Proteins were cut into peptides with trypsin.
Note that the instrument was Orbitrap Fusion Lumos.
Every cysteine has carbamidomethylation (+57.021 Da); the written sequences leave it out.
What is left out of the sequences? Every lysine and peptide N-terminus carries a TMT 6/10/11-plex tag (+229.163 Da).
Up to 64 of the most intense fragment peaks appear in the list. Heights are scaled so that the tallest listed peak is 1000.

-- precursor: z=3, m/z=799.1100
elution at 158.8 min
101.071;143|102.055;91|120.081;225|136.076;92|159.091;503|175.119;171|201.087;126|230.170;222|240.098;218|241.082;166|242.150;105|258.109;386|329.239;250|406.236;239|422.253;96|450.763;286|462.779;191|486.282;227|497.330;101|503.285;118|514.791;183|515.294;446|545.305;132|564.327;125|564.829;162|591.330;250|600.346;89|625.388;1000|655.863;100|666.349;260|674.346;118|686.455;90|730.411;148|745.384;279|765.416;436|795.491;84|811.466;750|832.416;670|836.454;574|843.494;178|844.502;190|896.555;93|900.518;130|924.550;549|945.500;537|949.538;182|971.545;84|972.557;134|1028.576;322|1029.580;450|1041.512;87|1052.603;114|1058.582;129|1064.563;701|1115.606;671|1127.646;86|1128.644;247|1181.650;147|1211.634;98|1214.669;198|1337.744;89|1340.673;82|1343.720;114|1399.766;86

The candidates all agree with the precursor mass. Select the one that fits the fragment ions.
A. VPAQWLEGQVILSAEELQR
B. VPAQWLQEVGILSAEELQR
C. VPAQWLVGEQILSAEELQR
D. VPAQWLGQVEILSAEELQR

(B)

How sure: 99%
Ion assignments:
m/z 101.071: immonium Q
m/z 102.055: immonium E
m/z 159.091: immonium W
m/z 175.119: y1
m/z 201.087: internal-AE
m/z 230.170: tag ion
m/z 240.098: internal-QE-H2O
m/z 242.150: internal-LQ
m/z 258.109: internal-QE
m/z 329.239: b1
m/z 497.330: b3
m/z 545.305: y4
m/z 625.388: b4
m/z 674.346: y5
m/z 745.384: y6
m/z 811.466: b5
m/z 832.416: y7
m/z 896.555: a6
m/z 924.550: b6
m/z 945.500: y8
m/z 1052.603: b7
m/z 1058.582: y9
m/z 1115.606: y10
m/z 1181.650: b8
m/z 1214.669: y11
m/z 1337.744: b10
m/z 1343.720: y12